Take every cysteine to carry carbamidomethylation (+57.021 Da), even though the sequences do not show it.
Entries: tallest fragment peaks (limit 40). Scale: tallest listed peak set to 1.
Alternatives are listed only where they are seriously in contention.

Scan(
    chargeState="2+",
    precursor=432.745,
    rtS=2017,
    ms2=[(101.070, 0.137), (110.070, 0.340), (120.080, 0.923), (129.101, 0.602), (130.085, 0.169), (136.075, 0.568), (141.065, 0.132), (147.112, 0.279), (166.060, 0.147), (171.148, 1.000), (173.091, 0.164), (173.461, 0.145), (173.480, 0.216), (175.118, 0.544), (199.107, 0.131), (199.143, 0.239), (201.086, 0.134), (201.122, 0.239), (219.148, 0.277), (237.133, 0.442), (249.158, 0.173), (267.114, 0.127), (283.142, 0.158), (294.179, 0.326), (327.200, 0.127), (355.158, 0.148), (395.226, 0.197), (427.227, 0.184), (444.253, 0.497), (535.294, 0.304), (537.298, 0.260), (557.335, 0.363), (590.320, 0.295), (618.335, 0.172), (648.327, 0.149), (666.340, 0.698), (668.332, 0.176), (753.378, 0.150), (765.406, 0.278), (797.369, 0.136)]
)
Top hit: VVEAATFK
Chance of being right: 99%
Formula: C40H65N9O12
Theoretical neutral mass: 863.4753 Da
Intensity explained: 44%
Cleavages seen: 6 of 7
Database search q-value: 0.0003
Measured neutral mass: 863.475 Da
Order not shown by the fragments: none
Explained peaks:
147.112: y1
294.179: y2
395.226: y3
537.298: y5
666.340: y6
765.406: y7
199.143: b2
129.101: y1-H2O
130.085: y1-NH3
648.327: y6-H2O
171.148: a2
120.080: immonium F

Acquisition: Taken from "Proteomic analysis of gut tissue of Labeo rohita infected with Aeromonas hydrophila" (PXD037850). Sampled organism(s): Labeo rohita. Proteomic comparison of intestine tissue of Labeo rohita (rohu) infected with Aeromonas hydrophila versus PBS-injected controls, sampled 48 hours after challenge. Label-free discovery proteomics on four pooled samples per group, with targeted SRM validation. Experimental condition: material: intestine tissue; treatment: vehicle (PBS injection); time: 48 hours post infection. Enzymatic digestion was performed using trypsin. Fragment spectra were generated by HCD and measured on Orbitrap Fusion.